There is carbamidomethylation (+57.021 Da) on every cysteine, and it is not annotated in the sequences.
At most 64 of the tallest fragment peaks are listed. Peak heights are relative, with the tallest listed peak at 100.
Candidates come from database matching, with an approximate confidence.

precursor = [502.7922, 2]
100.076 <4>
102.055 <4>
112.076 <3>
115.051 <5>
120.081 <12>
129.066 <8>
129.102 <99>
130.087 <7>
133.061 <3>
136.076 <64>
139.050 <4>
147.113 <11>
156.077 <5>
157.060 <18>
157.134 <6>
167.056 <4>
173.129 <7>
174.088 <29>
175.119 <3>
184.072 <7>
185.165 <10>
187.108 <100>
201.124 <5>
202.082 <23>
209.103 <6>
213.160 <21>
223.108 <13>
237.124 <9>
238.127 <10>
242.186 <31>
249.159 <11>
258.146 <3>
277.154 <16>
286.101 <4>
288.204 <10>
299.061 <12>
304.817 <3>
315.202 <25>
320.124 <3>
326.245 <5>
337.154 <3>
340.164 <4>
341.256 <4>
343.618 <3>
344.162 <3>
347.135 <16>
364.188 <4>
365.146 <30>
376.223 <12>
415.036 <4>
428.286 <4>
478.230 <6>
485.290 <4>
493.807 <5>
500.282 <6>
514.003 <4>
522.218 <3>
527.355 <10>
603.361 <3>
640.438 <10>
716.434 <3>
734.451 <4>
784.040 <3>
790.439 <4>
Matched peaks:
  187.108 y2
  315.202 y3
  428.286 y4
  527.355 y5
  640.438 y6
  202.082 b2
  365.146 b3
  478.230 b4
  184.072 b2-18
  347.135 b3-18
  174.088 a2
  337.154 a3
  185.165 int LV-28
  213.160 int LV
  242.186 int IK
  249.159 int YL-28
  277.154 int YL
  326.245 int LVI
  341.256 int VIK
  364.188 int SYL
  376.223 int YLV
  136.076 Y immonium
Matches: {"NSYLVIKPA": "confident"}
Mods: none; Monoisotopic mass: 1003.5702 Da; Explained intensity: 57%; Cleavages seen: 6 of 8; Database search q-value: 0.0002; Measured neutral mass: 1003.570 Da; Order not shown by the fragments: N1-S2, P8-A9

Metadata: Protease used: trypsin. MS instrument: Q Exactive HF | fragmentation: HCD.